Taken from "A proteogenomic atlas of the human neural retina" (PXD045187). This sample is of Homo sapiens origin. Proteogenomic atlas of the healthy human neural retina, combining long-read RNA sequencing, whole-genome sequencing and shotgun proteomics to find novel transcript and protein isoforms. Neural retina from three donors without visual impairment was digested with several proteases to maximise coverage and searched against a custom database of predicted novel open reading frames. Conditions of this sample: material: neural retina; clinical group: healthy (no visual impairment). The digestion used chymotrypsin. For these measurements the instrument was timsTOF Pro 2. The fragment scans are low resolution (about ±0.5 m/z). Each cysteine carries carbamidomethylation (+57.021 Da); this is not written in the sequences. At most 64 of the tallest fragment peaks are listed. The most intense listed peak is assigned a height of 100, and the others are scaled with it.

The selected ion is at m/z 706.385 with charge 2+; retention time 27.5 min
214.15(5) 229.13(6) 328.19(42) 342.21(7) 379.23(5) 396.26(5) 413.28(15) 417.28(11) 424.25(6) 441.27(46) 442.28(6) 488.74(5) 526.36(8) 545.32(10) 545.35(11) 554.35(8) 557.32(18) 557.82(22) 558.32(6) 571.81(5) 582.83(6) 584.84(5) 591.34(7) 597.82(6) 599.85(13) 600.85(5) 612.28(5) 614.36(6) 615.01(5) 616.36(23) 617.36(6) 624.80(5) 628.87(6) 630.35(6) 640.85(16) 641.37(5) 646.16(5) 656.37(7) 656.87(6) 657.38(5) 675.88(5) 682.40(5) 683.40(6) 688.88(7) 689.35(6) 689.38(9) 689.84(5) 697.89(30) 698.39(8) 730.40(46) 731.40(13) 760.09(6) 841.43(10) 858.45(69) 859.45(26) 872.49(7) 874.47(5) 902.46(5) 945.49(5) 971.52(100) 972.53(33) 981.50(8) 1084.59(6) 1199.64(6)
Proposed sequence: VNNILQNAQERL
How sure: 0.99
Modifications: none | Calculated mass: 1410.7579 Da | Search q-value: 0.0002 | From protein: SNARE-associated protein Snapin (SNAPIN, O95295) | Position in protein: 95-106 | Taxon: Homo sapiens | Neutral mass: 1410.755 Da | Residues the ladder does not order: E10-R11
Peak assignments: b_2 = 214.15 | b_3 = 328.19 | a_4 = 413.28 | y_3 = 417.28 | b_4-NH3 = 424.25 | b_4 = 441.27 | b_4 isotope = 442.28 | a_5 = 526.36 | y_4 = 545.35 | b_5 = 554.35 | y_10++ = 599.85 | y_5 = 616.36 | y_5 isotope = 617.36 | b_11++ = 640.85 | y_11++ = 656.87 | b_6 = 682.40 | y_6 = 730.40 | y_6 isotope = 731.40 | y_7-NH3 = 841.43 | y_7 = 858.45 | y_7 isotope = 859.45 | y_8 = 971.52 | y_8 isotope = 972.53 | y_9 = 1084.59